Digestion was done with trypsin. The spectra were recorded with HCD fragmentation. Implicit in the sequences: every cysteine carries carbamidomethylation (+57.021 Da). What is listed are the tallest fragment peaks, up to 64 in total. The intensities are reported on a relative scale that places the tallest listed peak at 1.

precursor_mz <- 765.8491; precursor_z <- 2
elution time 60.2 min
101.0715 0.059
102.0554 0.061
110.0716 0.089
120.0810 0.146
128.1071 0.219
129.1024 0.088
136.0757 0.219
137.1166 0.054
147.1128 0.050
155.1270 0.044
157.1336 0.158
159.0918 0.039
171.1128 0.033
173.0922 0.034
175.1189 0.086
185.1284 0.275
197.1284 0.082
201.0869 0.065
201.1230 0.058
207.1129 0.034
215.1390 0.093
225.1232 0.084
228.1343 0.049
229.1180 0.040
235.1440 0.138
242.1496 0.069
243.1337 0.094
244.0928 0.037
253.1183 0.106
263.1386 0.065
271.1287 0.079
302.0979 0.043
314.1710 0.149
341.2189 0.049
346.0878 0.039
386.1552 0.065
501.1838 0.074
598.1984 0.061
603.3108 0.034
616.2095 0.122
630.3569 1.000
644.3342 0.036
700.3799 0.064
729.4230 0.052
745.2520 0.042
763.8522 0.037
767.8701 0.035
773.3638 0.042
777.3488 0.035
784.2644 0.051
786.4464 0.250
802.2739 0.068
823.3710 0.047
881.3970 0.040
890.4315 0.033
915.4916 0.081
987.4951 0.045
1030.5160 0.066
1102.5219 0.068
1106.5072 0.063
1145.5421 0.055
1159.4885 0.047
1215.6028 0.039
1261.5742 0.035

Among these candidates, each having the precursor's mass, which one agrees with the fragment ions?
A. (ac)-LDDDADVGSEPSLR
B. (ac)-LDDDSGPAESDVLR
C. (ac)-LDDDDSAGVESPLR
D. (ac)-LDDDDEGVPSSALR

D ((ac)-LDDDDEGVPSSALR). Matched ions (b and y): 6 for A, 6 for B, 8 for C and 13 for D.

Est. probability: 0.99
Annotated peaks: 630.3569 is y_6 | 185.1284 is internal-AL | 786.4464 is y_8 | 128.1071 is a_1 | 157.1336 is internal-AL-CO | 616.2095 is b_5 | 253.1183 is b_2-H2O | 243.1337 is a_2 | 175.1189 is y_1 | 197.1284 is internal-VP | 915.4916 is y_9 | 271.1287 is b_2 | 501.1838 is b_4 | 802.2739 is b_7 | 1030.5160 is y_10 | 386.1552 is b_3 | 598.1984 is b_5-H2O | 102.0554 is Imm-E | 1145.5421 is y_11 | 729.4230 is y_7 | 784.2644 is b_7-H2O | 302.0979 is internal-DEG | 745.2520 is b_6 | 346.0878 is internal-DDD